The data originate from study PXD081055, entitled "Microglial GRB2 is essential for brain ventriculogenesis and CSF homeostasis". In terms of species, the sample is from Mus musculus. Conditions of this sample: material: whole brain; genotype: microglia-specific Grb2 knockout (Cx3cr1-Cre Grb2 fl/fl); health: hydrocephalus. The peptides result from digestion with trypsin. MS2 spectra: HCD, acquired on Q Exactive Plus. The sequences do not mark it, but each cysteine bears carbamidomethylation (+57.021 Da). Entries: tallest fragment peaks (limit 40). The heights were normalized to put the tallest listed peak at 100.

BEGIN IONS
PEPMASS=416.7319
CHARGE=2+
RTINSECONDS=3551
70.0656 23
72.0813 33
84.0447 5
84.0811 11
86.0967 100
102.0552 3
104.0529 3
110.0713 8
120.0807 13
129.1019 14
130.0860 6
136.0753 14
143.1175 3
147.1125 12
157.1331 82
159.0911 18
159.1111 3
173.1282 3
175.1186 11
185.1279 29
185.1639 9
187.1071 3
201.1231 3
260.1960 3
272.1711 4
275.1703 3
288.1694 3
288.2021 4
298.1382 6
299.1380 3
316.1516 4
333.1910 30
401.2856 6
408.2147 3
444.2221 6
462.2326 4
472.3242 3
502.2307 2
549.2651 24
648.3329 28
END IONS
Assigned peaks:
m/z 72.0813: imm(V)
m/z 84.0447: imm(E-H2O)
m/z 84.0811: imm(K-NH3)
m/z 86.0967: imm(L/I)
m/z 102.0552: imm(E)
m/z 129.1019: y1-H2O
m/z 130.0860: y1-NH3
m/z 147.1125: y1
m/z 157.1331: a2
m/z 159.0911: imm(W)
m/z 159.1111: internal VS-CO
m/z 185.1279: b2
m/z 187.1071: internal VS
m/z 298.1382: internal VSE-H2O
m/z 316.1516: internal VSE
m/z 333.1910: y2
m/z 408.2147: prec-NH3²⁺
m/z 444.2221: y3-H2O
m/z 462.2326: y3
m/z 502.2307: internal VSEW
m/z 549.2651: y4
m/z 648.3329: y5
Call: ALVSEWK - 99%
Mods: none
Monoisotopic mass: 831.4491 Da
Precursor mass error: +0.2 ppm
Intensity explained: 78%
Cleavages seen: 5 of 6
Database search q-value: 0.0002
From protein: DNA damage-binding protein 1 (Ddb1, Q3U1J4)
Residues: 485-491